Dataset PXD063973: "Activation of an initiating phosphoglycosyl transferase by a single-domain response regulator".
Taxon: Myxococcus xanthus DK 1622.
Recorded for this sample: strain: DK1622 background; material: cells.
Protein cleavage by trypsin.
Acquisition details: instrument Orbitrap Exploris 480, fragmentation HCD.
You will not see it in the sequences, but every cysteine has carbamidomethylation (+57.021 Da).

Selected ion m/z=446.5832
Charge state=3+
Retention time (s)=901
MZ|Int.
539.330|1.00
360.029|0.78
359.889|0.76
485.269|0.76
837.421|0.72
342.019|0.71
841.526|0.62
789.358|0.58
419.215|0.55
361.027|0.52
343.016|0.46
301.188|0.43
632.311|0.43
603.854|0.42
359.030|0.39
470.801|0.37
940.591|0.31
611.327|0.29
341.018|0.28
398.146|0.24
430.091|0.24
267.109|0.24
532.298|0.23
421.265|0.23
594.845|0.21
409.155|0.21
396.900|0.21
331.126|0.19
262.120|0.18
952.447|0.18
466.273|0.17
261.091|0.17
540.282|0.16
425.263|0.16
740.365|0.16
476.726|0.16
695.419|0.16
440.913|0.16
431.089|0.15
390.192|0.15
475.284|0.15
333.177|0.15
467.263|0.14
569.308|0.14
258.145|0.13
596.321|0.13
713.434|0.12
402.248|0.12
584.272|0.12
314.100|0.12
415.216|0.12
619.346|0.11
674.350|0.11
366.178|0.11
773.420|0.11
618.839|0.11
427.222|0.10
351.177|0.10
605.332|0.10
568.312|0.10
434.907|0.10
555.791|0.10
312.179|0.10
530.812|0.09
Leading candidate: MEHVSLRPIQK
Certainty: confident, 99%
Chemical formula: C58H100N18O16S; Calculated mass: 1336.7285 Da; Precursor mass error: -0.6 ppm; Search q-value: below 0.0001; Observed mass: 1336.728 Da
Identified fragments: 258.145 is y2-NH3+ | 261.091 is b2+ | 359.889 is y9+++ | 366.178 is internal EHV | 398.146 is b3+ | 421.265 is y7++ | 427.222 is b7++ | 440.913 is prec-NH3+++ | 470.801 is y8++ | 530.812 is y9-NH3++ | 532.298 is b9++ | 539.330 is y9++ | 594.845 is y10-H2O++ | 596.321 is b10++ | 603.854 is y10++ | 841.526 is y7+ | 940.591 is y8+
Probable co-eluting peptide: GLSQDPEADLHR (3+, m/z 446.55): 312.179 is y2+ | 425.263 is y3+ | 611.327 is y5+ | 740.365 is y6+ | 837.421 is y7+ | 952.447 is y8+